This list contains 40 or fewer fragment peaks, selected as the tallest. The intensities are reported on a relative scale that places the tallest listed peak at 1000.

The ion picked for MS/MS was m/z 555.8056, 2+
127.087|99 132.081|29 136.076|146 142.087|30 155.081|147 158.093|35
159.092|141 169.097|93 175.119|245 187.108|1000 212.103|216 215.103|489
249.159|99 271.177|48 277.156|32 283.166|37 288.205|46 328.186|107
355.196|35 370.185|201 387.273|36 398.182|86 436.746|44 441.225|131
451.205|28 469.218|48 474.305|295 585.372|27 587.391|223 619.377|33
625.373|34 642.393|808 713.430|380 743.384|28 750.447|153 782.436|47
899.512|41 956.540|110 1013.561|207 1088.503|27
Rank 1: PGGWAPASVLR - 99%
Modified residues: none
Molecular formula: C51H79N15O13
Monoisotopic mass: 1109.5982 Da
Precursor error: -1.4 ppm
Protein: Ceramide transfer protein (CERT1, Q9Y5P4)
Location: 585-595
Measured neutral mass: 1109.597 Da
Identified fragments:
127.087|99 [a2] 132.081|29 [none] 136.076|146 [none] 142.087|30 [none] 155.081|147 [b2] 158.093|35 [y1-NH3]
159.092|141 [W immonium] 169.097|93 [AP internal] 175.119|245 [y1] 187.108|1000 [SV internal] 212.103|216 [b3] 215.103|489 [none]
249.159|99 [none] 271.177|48 [y2-NH3] 277.156|32 [none] 283.166|37 [none] 288.205|46 [y2] 328.186|107 [none]
355.196|35 [PASV internal] 370.185|201 [a4] 387.273|36 [y3] 398.182|86 [b4] 436.746|44 [none] 441.225|131 [a5]
451.205|28 [b5-H2O] 469.218|48 [b5] 474.305|295 [y4] 585.372|27 [none] 587.391|223 [none] 619.377|33 [none]
625.373|34 [y6-NH3] 642.393|808 [y6] 713.430|380 [y7] 743.384|28 [none] 750.447|153 [none] 782.436|47 [none]
899.512|41 [y8] 956.540|110 [y9] 1013.561|207 [y10] 1088.503|27 [none]

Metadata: Sample organism: Homo sapiens. Which fragmentation method? HCD.